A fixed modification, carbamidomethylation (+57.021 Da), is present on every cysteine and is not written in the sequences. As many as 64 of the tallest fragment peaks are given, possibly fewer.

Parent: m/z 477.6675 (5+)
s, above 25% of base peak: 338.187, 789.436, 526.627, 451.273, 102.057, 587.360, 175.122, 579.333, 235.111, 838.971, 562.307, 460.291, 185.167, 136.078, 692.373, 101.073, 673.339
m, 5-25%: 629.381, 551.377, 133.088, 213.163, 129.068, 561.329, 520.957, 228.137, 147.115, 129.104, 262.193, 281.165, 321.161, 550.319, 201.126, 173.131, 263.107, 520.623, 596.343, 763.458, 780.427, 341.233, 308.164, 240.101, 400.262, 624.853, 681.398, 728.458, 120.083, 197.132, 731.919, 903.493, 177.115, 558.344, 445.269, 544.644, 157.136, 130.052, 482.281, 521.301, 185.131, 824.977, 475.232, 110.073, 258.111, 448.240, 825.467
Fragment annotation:
y1 175.122
y2 338.187
y3 451.273
y4 579.333
b2 185.131
b3 341.233
b5 551.377
b7 763.458
b10++ 596.343
b11++ 624.853
b12++ 681.398
b13++ 731.919
b14++ 789.436
b14+++ 526.627
b15++ 838.971
b16++ 903.493
y2-NH3 321.161
y4-NH3 562.307
b14-H2O++ 780.427
a2 157.136
int EQ-H2O 240.101
int EQ 258.111
immonium Q 101.073
immonium E 102.057
immonium H 110.073
immonium Y 136.078
Candidate peptides:
1) ALRPLPDKYHGLTDVEQIYR [near certain]
Chemical formula: C108H170N30O31
Error: +15.2 ppm
Intensity explained: 58%
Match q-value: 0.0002
Neutral mass: 2383.301 Da
Order not shown by the fragments: A1-L2, P4-L5, P6-D7, K8-H10

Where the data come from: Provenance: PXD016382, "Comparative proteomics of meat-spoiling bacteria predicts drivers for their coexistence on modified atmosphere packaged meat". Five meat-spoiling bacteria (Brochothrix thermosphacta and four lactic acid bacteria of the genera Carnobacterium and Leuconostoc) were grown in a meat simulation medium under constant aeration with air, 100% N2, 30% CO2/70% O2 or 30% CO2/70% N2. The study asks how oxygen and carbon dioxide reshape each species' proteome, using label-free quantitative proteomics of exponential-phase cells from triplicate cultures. The sample: material: bacterial cells; medium: meat simulation medium; time: exponential growth phase. Proteins were cut into peptides with trypsin. These are HCD spectra acquired on Q Exactive HF-X.